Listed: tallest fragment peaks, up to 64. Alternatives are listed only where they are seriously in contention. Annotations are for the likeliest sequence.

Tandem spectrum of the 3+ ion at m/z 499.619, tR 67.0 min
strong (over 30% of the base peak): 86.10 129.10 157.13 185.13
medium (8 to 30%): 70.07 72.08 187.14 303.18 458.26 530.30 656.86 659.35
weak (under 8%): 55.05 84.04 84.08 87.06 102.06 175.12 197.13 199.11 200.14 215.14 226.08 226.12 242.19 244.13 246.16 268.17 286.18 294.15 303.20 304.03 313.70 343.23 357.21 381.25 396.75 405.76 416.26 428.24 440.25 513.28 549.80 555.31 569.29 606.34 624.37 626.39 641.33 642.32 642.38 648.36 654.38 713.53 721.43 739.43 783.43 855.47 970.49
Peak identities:
70.07	imm. P
72.08	imm. V
84.04	imm. E-H2O
84.08	imm. K-NH3
86.10	imm. L/I
87.06	imm. N
102.06	imm. E
157.13	a2
175.12	y1
185.13	b2
187.14	int. IT-CO
197.13	int. PV
215.14	int. IT
242.19	int. LK
244.13	int. KD
246.16	y2
268.17	b3-H2O
286.18	b3
303.18	y3
343.23	int. TLK
357.21	int. LKD
381.25	b4-H2O
416.26	y4
428.24	y8 2+
440.25	int. KDPV
458.26	int. TLKD
513.28	y5-NH3
530.30	y5
549.80	y10 2+
606.34	y11 2+
624.37	b6-H2O
641.33	y6-H2O
642.32	y6-NH3
642.38	b6
648.36	y12-NH3 2+
656.86	y12 2+
659.35	y6
721.43	b7-H2O
739.43	b7
855.47	y8
970.49	y9
Proposed sequence: AITLKDPVENLGAR - confident, 99%
Intensity explained: 87%
Cleavages seen: 12 of 13
Protein: Hsp60-like protein (CNAG_03891, J9VJ21)
Location: 85-98

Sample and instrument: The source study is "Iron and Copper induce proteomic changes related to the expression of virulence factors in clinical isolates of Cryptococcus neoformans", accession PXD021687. Taxonomy: Cryptococcus neoformans VNI. The sample: strain: clinical isolate 2807 (VNI); material: cytoplasmic protein extract of yeast cells; medium: minimal medium. The digestion used trypsin. Instrument | Q Exactive HF.